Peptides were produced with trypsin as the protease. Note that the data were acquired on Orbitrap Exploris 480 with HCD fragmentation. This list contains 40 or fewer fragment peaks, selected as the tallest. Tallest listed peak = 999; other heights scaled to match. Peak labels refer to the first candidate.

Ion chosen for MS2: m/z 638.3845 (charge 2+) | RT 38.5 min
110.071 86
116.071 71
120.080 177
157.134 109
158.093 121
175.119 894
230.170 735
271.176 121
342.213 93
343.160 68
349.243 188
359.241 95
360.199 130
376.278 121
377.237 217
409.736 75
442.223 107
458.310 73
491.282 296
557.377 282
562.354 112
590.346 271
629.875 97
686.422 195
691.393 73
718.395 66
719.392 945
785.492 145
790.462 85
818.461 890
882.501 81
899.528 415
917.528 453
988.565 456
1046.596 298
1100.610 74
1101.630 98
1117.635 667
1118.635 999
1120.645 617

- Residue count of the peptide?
  Its length is 9 residues.

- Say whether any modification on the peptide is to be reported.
  Modified: yes (a TMT 6/10/11-plex tag on the N-terminus).

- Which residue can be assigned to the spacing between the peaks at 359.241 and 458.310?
  The gap amounts to 99.069; the matching residue is valine (V) at residue mass 99.068.

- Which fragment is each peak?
  120.080: immonium F | 158.093: y1-NH3 | 175.119: y1 | 230.170: intact tag | 342.213: y3-NH3 | 343.160: internal IDN | 349.243: a1 | 359.241: y3 | 377.237: b1 | 458.310: y4 | 557.377: y5 | 629.875: precursor-NH3 2+ | 691.393: a4 | 719.392: b4 | 790.462: a5 | 818.461: b5 | 882.501: y8-NH3 | 899.528: y8 | 917.528: b6

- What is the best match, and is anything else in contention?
  (tmt)-FIDNVVLAR (prob. 95%)

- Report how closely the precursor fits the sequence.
  The calculated m/z equals 638.3848; accordingly, the error equals -0.4 ppm.

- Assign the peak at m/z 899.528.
  The ion y8 accounts for m/z 899.528: the last 8 residues (IDNVVLAR), charge 1+.

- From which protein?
  Dynein axonemal heavy chain 5 (DNAH5, Q8TE73), residues 2124 to 2132.